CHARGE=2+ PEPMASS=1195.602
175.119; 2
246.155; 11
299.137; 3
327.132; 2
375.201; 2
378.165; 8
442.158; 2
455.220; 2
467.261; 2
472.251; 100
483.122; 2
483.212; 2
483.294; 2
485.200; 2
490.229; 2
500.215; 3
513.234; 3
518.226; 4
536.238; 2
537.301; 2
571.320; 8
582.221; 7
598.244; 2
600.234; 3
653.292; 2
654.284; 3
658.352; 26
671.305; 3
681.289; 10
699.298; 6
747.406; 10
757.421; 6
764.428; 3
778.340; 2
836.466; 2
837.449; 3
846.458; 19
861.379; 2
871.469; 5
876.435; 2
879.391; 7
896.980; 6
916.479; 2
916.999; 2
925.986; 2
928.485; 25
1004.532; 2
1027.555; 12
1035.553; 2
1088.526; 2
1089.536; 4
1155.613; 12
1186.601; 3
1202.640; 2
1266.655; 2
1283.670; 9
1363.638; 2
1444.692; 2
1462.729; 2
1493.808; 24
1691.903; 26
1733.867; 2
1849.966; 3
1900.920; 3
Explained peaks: 175.119 y1 +R; 246.155 y2 +A; 375.201 y3 +E; 472.251 y4 +P; 571.320 y5 +V; 658.352 y6 +S; 757.421 y7 +V; 871.469 y8 +N; 928.485 y9 +G; 1027.555 y10 +V; 1155.613 y11 +Q; 1283.670 y12 +Q; 1493.808 y14 +PL; 747.406 y14(2+); 1691.903 y16 +PT; 846.458 y16(2+); 896.980 y17(2+) +T; 1849.966 y18 +G; 378.165 b3 +VDY; 598.244 b5 +YG; 699.298 b6 +T; 1363.638 b12; 1462.729 b13 +V; 455.220 y4-NH3; 1266.655 y12-NH3; 837.449 y16-H2O(2+); 916.479 y18-H2O(2+); 681.289 b6-H2O; 778.340 b7-H2O; 879.391 b8-H2O; 1089.536 b10-H2O; 671.305 a6; 1186.601 precursor-H2O(2+); 299.137 internal YY-CO; 327.132 internal YY; 442.158 internal DYY; 467.261 internal PLQQ; 485.200 internal YYGT; 537.301 internal PTPLQ
Sequence: VDYYGTPTPLQQVGNVSVPEAR
Confidence: secure, 99%
Not ruled out: nothing close
Molecular formula: C106H164N28O35
Theoretical neutral mass: 2389.1914 Da
Intensity explained: 86%
Backbone bonds with an ion: 17 of 21
Observed mass: 2389.189 Da
Order taken from the database: V1-Y3, P7-T8, P9-L10

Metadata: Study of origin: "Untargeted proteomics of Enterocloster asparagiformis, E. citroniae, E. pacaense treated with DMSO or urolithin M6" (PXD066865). Experimental condition: material: cell lysate; treatment: vehicle (DMSO); time: 4 h. The protease used was trypsin. For these measurements the instrument was Orbitrap Fusion.